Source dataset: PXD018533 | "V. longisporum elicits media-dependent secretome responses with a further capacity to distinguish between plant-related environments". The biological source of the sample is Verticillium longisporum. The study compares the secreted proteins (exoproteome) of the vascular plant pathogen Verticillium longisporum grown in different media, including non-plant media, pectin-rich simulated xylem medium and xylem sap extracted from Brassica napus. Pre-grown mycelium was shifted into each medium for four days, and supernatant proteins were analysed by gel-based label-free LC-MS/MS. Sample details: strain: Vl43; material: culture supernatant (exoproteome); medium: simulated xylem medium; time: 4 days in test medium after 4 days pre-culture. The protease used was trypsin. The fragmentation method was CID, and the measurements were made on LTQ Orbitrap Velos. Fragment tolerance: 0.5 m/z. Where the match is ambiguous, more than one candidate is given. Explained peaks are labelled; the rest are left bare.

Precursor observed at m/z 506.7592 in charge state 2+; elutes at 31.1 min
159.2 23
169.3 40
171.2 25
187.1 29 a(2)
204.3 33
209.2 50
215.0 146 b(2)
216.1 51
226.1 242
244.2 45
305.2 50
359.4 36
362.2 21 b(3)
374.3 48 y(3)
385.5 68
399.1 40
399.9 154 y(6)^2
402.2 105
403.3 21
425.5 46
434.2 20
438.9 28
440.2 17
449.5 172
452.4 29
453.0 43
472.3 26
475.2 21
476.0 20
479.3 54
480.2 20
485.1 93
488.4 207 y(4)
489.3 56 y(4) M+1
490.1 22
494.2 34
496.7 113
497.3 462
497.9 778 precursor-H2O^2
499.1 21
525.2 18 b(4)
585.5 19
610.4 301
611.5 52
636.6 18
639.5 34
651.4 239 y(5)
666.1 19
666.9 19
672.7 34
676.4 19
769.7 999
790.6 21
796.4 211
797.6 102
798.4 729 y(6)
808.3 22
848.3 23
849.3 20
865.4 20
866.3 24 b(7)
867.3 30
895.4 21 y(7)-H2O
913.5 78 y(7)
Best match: VDFYNNIK
Chance of being right: 99%
PTMs: none
Chemical formula: C47H69N11O14
Precursor mass error: +1.3 ppm
Share of listed intensity explained: 39%
Bonds covered: 6 of 7
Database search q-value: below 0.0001
Observed mass: 1011.504 Da
Order not shown by the fragments: N6-I7